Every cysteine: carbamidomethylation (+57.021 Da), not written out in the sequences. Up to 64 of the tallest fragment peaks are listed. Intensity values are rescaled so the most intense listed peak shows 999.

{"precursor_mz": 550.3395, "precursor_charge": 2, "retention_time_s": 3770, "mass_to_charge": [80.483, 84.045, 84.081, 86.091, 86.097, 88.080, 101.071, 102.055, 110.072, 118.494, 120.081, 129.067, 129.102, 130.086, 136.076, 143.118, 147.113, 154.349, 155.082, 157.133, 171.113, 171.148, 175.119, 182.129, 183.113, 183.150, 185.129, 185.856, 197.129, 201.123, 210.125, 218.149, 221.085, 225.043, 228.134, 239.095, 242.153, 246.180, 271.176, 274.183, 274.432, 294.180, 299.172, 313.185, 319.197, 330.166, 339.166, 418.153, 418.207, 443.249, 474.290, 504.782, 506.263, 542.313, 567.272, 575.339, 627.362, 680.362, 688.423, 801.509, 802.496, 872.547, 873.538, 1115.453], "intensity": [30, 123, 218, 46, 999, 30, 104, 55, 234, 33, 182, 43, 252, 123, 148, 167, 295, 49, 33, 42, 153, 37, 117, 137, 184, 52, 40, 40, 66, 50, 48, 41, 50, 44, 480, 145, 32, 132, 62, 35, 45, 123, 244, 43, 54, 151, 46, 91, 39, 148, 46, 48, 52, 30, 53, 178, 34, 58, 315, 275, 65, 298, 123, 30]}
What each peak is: 84.081 is imm. K-NH3; 86.097 is imm. L/I; 101.071 is a(2); 129.067 is b(2); 129.102 is y(1)-H2O; 130.086 is y(1)-NH3; 143.118 is AV-CO internal; 147.113 is y(1); 157.133 is AI-CO internal; 171.113 is AV internal; 185.129 is AI internal; 210.125 is b(3)-H2O; 228.134 is b(3); 246.180 is y(2); 271.176 is a(4); 299.172 is b(4); 330.166 is LTD internal; 443.249 is ILTD internal; 474.290 is y(4); 575.339 is y(5); 688.423 is y(6); 801.509 is y(7); 872.547 is y(8)
Proposed peptides:
- GAVAILTDIVK | 0.99
PTMs: none; Calculated mass: 1098.6649 Da; Precursor mass error: -0.4 ppm; Explained intensity: 62%; Cleavages seen: 8 of 10; Residues the ladder does not order: G1-A2, D8-I9

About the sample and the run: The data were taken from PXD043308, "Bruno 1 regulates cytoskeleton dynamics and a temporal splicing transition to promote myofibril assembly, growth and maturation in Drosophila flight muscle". The sample was sourced from Drosophila melanogaster. The peptides come from proteins digested with trypsin. Run on Q Exactive HF, fragmented with HCD.